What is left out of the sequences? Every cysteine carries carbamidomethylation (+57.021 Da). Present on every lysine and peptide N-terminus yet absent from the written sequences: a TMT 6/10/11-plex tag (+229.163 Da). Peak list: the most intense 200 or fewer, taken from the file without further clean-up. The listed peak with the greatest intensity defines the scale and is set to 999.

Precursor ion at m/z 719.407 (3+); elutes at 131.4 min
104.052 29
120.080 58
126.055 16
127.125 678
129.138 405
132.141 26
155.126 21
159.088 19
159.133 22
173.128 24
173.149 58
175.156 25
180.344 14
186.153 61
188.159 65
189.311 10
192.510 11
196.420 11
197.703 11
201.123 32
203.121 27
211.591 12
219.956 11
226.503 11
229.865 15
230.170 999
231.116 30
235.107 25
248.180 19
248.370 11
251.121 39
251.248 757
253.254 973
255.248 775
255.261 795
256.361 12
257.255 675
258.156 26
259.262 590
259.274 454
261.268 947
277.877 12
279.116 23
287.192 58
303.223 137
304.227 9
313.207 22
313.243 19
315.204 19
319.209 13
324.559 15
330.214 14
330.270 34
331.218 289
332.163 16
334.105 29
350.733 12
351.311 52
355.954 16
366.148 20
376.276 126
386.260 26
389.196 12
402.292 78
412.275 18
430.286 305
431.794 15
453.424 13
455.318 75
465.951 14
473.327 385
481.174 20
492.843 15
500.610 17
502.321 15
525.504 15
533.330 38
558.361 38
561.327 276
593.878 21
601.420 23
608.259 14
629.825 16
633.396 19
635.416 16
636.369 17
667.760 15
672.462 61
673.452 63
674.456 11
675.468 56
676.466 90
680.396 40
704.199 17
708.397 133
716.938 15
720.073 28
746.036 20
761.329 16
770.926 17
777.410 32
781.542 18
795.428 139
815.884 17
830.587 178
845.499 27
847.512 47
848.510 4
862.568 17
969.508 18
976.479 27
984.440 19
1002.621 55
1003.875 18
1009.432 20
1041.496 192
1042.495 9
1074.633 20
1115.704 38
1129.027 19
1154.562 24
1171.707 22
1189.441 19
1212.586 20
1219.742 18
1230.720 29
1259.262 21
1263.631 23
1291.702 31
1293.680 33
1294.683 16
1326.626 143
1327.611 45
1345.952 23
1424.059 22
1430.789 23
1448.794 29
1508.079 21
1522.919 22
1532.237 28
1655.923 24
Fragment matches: 104.05 = M immonium, 120.08 = F immonium, 127.13 = reporter, 129.14 = reporter, 230.17 = intact tag, 303.22 = a1, 304.23 = a1 isotope, 331.22 = b1, 334.11 = int(SMD), 366.15 = int(MFS), 376.28 = y1, 402.29 = a2, 412.28 = b2-18, 430.29 = b2, 455.32 = y2-18, 473.33 = y2, 481.17 = int(FSMD), 533.33 = a3, 558.36 = y6^2, 561.33 = b3, 680.40 = a4, 708.40 = b4, 777.41 = b5-18, 795.43 = b5, 830.59 = y3, 1002.62 = y5, 1041.50 = b7, 1042.50 = b7 isotope, 1115.70 = y6, 1326.63 = b10, 1430.79 = y9-18
Interpretation: TVMFSMDLGDKPK
Conf.: firm
Alternatives: -
Calculated mass: 2155.1990 Da
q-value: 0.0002
Observed mass: 2155.199 Da

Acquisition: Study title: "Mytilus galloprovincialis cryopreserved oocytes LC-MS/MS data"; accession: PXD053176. Biological source: Mytilus galloprovincialis. Protein extraction, acetone precipitation, TCEP reduction, iodoacetamide alkylation, trypsin digestion, TMT10plex labelling, multiplexing and pre-fractionation into 8 fractions; LC-ESI-MS/MS on an LTQ Orbitrap Elite. Protein digestion was performed with trypsin. Data were collected on LTQ Orbitrap Elite.